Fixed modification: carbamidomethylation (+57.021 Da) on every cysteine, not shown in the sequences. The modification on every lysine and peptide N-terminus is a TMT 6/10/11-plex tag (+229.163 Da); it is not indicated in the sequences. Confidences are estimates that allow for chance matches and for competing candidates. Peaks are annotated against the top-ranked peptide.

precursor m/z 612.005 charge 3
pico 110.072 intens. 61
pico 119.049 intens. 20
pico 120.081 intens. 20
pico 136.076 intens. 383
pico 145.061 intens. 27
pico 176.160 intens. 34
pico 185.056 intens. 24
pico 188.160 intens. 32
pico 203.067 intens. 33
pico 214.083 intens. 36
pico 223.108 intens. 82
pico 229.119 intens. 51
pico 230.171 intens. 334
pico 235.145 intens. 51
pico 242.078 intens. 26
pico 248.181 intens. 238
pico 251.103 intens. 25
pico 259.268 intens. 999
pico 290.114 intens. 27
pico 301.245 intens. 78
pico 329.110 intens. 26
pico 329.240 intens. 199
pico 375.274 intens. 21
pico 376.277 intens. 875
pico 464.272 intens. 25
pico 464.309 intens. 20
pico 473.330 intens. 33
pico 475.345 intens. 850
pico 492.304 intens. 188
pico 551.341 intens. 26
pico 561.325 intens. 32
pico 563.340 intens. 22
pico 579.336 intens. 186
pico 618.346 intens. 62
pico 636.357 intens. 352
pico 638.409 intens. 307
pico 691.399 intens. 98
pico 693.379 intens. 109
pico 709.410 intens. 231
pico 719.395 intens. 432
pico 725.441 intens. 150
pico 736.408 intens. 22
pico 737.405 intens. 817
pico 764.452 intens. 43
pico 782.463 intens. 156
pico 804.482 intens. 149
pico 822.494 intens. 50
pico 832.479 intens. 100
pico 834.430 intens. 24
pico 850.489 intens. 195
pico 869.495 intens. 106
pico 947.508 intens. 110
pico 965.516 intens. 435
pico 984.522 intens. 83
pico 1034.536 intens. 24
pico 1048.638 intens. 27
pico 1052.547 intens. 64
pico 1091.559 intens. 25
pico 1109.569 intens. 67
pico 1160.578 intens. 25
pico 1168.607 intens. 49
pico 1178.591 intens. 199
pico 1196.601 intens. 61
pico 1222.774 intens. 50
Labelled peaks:
y(1) 376.277
y(2) 475.345
y(3) 638.409
y(4) 725.441
y(5) 782.463
y(6) 869.495
y(7) 984.522
b(1) 329.240
b(2) 492.304
b(3) 579.336
b(4) 636.357
b(5) 737.405
b(6) 850.489
b(7) 965.516
b(8) 1052.547
b(9) 1109.569
b(10) 1196.601
y(5)-H2O 764.452
b(3)-H2O 561.325
b(4)-H2O 618.346
b(5)-H2O 719.395
b(6)-H2O 832.479
b(7)-H2O 947.508
b(8)-H2O 1034.536
b(9)-H2O 1091.559
b(10)-H2O 1178.591
a(1) 301.245
a(2) 464.309
a(3) 551.341
a(5) 709.410
a(6) 822.494
a(10) 1168.607
SG internal 145.061
DS-H2O internal 185.056
DS internal 203.067
YS-CO internal 223.108
LD internal 229.119
YS internal 251.103
imm. Y 136.076
tag ion 230.171
Likeliest peptide: VYSGTLDSGSYVK
Confidence: secure, 99%
Close rivals: none found
Modifications: only the fixed ones | Molecular formula: C77[13C]8H134N16[15N]2O26 | Bonds covered: 12 of 12 | Measured neutral mass: 1832.993 Da

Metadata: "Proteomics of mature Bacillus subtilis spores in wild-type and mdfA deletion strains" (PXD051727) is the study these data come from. The sample under study is from Bacillus subtilis PY79. Conditions of this sample: strain: PY79; material: mature spores; extract: high pH reversed-phase peptide fraction; fraction: 6. Digested with trypsin. Note that the instrument was Orbitrap Fusion.